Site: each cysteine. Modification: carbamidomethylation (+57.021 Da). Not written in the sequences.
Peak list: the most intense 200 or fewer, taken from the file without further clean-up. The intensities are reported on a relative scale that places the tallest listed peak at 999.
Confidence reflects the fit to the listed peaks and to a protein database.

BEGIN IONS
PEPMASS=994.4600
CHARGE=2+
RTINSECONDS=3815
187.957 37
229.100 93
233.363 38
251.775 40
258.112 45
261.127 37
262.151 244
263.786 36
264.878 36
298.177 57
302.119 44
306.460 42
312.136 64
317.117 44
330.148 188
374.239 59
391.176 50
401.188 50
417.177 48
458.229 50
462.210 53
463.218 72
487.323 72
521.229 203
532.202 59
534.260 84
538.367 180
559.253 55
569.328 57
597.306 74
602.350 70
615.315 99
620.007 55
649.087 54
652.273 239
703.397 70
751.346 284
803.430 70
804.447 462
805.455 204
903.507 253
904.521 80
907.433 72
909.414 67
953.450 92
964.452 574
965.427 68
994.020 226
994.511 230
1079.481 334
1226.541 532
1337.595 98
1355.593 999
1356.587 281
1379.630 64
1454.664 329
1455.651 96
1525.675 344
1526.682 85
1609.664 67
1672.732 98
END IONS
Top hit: TTIM(+15.99)AVEFDGGVVMGSDSR
Match probability: 99%
Lower-ranked matches: none
Modified residues: oxidation on M4
Formula: C82H134N22O31S2
Calculated mass: 1986.9027 Da
Precursor mass error: +1.4 ppm
Explained intensity: 53%
Backbone bonds with an ion: 12 of 18
Source protein: Proteasome subunit beta type-9 (PSMB9, P28065)
Position in protein: 21-39
Stretches of unproven order: T1-I3, G11-V12, G15-D17, S18-R19
Peak annotations: [(261.127, "internal IM(+15.99)"), (262.151, "y2"), (298.177, "b3-H2O"), (463.218, "b4"), (521.229, "y5"), (534.260, "b5"), (569.328, "b6-CH4SO"), (615.315, "b6-H2O"), (652.273, "y6"), (751.346, "y7"), (907.433, "y9"), (964.452, "y10"), (1079.481, "y11"), (1226.541, "y12"), (1337.595, "y13-H2O"), (1355.593, "y13"), (1356.587, "y13 13C"), (1454.664, "y14"), (1672.732, "y16")]

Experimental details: Sample organism: Homo sapiens. Recorded for this sample: material: exosomes (extracellular vesicles) from AML blasts; clinical group: acute myeloid leukemia; method: LC-MS/MS, Q Exactive. Fragmented using HCD.